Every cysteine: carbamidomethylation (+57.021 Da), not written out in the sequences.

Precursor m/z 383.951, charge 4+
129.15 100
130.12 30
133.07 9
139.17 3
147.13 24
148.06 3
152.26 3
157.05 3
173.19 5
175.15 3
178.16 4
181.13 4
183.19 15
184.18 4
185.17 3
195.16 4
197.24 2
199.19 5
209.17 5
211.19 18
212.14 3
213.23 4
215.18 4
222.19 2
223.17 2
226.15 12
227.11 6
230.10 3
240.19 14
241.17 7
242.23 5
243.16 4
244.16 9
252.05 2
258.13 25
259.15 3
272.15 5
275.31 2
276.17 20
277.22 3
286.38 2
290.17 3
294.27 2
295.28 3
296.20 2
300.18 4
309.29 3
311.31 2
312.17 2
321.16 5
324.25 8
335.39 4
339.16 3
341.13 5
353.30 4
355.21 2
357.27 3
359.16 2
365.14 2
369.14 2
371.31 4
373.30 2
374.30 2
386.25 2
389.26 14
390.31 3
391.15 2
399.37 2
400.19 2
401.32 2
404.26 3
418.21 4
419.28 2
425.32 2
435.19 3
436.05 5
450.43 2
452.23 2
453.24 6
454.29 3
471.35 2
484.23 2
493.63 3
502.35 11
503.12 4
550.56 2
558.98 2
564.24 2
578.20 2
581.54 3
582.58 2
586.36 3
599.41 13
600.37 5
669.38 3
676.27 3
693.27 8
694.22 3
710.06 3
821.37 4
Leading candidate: QEVLEKQIECQK via the M+1 peak
How sure: fairly high
Competing matches: (ac)-MAKIEKNAPTMEK, very low
Modifications: only the fixed ones | Molecular formula: C64H110N18O23S | Theoretical neutral mass: 1530.7712 Da | Share of listed intensity explained: 32% | Neutral mass: 1531.775 Da (M+1 peak)
Peak annotations for the first candidate: 129.15 (y1-H2O), 147.13 (y1), 240.19 (b2-H2O), 258.13 (b2), 357.27 (b3), 435.19 (y3), 564.24 (y4), 599.41 (b5), 600.37 (b5 iso1)

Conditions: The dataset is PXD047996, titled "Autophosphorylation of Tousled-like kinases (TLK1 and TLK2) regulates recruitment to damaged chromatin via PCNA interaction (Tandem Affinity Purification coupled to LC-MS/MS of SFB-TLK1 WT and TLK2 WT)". Source species: Homo sapiens. Conditions of this sample: strain: HEK293T; material: cell lysate, soluble fraction; genotype: overexpression of SFB-tagged TLK1 wild type; treatment: bait SFB-TLK1; time: 24 hours after transfection; medium: DMEM with 10% fetal bovine serum; extract: tandem affinity purification (streptavidin, S-protein). MS/MS acquired on Orbitrap Fusion. Low-resolution MS/MS; allow 0.5 m/z on fragment masses.